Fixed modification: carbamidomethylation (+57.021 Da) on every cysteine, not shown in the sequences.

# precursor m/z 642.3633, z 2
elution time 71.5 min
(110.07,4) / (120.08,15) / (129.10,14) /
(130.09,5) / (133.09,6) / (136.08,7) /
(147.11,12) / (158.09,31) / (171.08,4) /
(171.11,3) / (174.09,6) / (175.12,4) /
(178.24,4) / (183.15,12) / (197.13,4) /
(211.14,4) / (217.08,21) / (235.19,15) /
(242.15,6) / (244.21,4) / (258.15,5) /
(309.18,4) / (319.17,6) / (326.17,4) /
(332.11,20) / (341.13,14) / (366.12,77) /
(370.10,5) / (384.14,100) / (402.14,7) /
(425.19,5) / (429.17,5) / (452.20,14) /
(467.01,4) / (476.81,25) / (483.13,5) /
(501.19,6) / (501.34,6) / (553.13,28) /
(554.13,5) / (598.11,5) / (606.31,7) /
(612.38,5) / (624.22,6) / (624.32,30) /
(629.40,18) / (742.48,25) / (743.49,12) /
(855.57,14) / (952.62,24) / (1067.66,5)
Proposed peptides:
  TDDPLLQLLQK [secure]
Molecular formula: C57H98N14O19
Theoretical neutral mass: 1282.7133 Da
From protein: m7GpppX diphosphatase (Dcps, Q9DAR7)
Protein positions: 322-332
Organism: Mus musculus
Observed mass: 1282.712 Da
Annotated peaks:
(110.07,4) = ? / (120.08,15) = ? / (129.10,14) = y1-H2O /
(130.09,5) = y1-NH3 / (133.09,6) = ? / (136.08,7) = ? /
(147.11,12) = y1 / (158.09,31) = ? / (171.08,4) = ? /
(171.11,3) = ? / (174.09,6) = ? / (175.12,4) = ? /
(178.24,4) = ? / (183.15,12) = ? / (197.13,4) = ? /
(211.14,4) = ? / (217.08,21) = b2 / (235.19,15) = ? /
(242.15,6) = ? / (244.21,4) = ? / (258.15,5) = y2-NH3 /
(309.18,4) = ? / (319.17,6) = ? / (326.17,4) = int(DPL) /
(332.11,20) = b3 / (341.13,14) = ? / (366.12,77) = ? /
(370.10,5) = ? / (384.14,100) = ? / (402.14,7) = ? /
(425.19,5) = ? / (429.17,5) = b4 / (452.20,14) = ? /
(467.01,4) = ? / (476.81,25) = y8^2 / (483.13,5) = ? /
(501.19,6) = ? / (501.34,6) = y4 / (553.13,28) = ? /
(554.13,5) = ? / (598.11,5) = ? / (606.31,7) = ? /
(612.38,5) = y5-NH3 / (624.22,6) = ? / (624.32,30) = ? /
(629.40,18) = y5 / (742.48,25) = y6 / (743.49,12) = ? /
(855.57,14) = y7 / (952.62,24) = y8 / (1067.66,5) = y9

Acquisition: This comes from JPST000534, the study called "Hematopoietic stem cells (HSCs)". The sample derives from Mus musculus. Sample conditions: material: hematopoietic stem cells. Cleaved with trypsin. Instrument = Orbitrap Fusion Lumos.